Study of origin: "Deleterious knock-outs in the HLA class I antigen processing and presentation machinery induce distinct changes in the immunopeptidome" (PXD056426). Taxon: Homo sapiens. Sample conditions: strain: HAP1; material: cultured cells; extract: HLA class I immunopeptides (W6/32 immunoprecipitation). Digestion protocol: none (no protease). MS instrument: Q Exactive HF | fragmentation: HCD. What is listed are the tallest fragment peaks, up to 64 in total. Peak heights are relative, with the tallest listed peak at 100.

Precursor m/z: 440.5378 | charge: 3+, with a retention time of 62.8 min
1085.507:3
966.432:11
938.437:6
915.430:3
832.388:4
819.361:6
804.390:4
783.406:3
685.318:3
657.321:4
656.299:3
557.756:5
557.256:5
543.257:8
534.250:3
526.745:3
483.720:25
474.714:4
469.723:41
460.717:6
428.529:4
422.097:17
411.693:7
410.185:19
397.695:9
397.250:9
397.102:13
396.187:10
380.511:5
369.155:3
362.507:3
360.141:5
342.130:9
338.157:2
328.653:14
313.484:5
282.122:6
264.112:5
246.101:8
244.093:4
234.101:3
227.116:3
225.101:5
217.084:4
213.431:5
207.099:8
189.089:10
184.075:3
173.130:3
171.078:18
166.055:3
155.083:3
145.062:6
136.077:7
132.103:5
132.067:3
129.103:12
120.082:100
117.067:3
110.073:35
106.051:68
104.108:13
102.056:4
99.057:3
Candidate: GSHSMRYFFTS
Reliability: 99%
Chemical formula: C59H82N16O17S
Calculated monoisotopic mass: 1318.5765 Da
Error: +11.4 ppm
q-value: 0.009
Protein match: HLA class I histocompatibility antigen, A alpha chain (HLA-A, P04439)
Protein positions: 25-35
Taxon: Homo sapiens
Measured neutral mass: 1318.592 Da
Fragment ions:
106.051: y(1)
207.099: y(2)
145.062: b(2)
282.122: b(3)
369.155: b(4)
656.299: b(6)
328.653: b(6)²⁺
819.361: b(7)
410.185: b(7)²⁺
966.432: b(8)
483.720: b(8)²⁺
557.256: b(9)²⁺
189.089: y(2)-H2O
264.112: b(3)-H2O
474.714: b(8)-H2O²⁺
117.067: a(2)
938.437: a(8)
225.101: internal-SH
110.073: imm(H)
120.082: imm(F)
136.077: imm(Y)
557.756: b(9)²⁺+i